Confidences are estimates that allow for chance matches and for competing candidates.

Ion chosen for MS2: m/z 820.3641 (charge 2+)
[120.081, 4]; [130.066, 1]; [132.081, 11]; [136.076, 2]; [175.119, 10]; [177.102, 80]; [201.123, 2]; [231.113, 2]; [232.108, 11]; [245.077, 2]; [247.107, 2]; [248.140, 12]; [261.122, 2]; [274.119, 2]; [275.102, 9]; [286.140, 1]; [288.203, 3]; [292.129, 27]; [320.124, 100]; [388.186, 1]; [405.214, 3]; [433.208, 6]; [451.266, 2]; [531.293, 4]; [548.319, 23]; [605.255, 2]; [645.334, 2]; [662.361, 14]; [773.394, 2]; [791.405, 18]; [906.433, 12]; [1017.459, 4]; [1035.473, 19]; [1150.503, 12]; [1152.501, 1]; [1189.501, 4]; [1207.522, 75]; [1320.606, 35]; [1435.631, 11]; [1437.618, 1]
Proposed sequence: (cam)-FDIGDEDENPYIR
Conf.: highly likely
Modifications: carbamidomethylation on the N-terminus; Elemental formula: C71H102N18O27; Calculated mass: 1638.7162 Da; Error: -1.5 ppm; Share of listed intensity explained: 89%; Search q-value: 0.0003; Observed mass: 1638.714 Da; Residues whose order the peaks leave open: none
Peaks accounted for:
[120.081, 4] Imm-F; [130.066, 1] unassigned; [132.081, 11] unassigned; [136.076, 2] Imm-Y; [175.119, 10] y1; [177.102, 80] a1; [201.123, 2] unassigned; [231.113, 2] unassigned; [232.108, 11] unassigned; [245.077, 2] int. DE; [247.107, 2] unassigned; [248.140, 12] unassigned; [261.122, 2] int. PY; [274.119, 2] unassigned; [275.102, 9] unassigned; [286.140, 1] int. DIG; [288.203, 3] y2; [292.129, 27] a2; [320.124, 100] b2; [388.186, 1] unassigned; [405.214, 3] a3; [433.208, 6] b3; [451.266, 2] y3; [531.293, 4] y4-NH3; [548.319, 23] y4; [605.255, 2] b5; [645.334, 2] y5-NH3; [662.361, 14] y5; [773.394, 2] y6-H2O; [791.405, 18] y6; [906.433, 12] y7; [1017.459, 4] y8-H2O; [1035.473, 19] y8; [1150.503, 12] y9; [1152.501, 1] unassigned; [1189.501, 4] y10-H2O; [1207.522, 75] y10; [1320.606, 35] y11; [1435.631, 11] y12; [1437.618, 1] unassigned

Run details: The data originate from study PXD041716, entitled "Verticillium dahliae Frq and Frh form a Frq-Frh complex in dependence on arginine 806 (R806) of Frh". The sample was obtained from Verticillium dahliae JR2. Recorded for this sample: strain: JR2; material: mycelium; medium: simulated xylem medium; time: 2 days; extract: GFP pull-down eluate. Digestion: trypsin. Measurements were performed with Q Exactive HF as the instrument. The software merged each recognised isotope cluster into one peak at charge 1.